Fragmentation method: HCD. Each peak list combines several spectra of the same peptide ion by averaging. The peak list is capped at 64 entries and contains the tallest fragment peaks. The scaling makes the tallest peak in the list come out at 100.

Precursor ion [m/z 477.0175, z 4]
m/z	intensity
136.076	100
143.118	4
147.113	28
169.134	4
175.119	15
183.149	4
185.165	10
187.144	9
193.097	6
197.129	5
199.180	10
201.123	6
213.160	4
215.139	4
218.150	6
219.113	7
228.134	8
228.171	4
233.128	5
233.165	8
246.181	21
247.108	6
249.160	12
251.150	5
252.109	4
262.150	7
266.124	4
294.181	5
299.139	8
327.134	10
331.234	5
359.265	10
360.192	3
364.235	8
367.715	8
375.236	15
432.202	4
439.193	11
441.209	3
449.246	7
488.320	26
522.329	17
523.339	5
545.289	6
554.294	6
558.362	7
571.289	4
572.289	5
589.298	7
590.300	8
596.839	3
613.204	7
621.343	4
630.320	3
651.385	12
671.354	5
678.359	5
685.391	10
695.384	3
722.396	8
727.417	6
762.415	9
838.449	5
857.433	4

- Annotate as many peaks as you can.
  y1 147.11
y2 246.18
y3 359.27
y4 522.33
y5 685.39
b3 364.24
b6 678.36
b10^2 554.29
y2-H2O 228.17
y13-H2O^2 762.42
b10-H2O^2 545.29
a2 199.18
Y immonium 136.08
y4 iso1 523.34

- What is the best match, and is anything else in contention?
  LIHQGEKAETLYYIVK, 99%

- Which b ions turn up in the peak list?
  b3, b6 and b10.

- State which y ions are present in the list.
  y1, y2, y3, y4 and y5.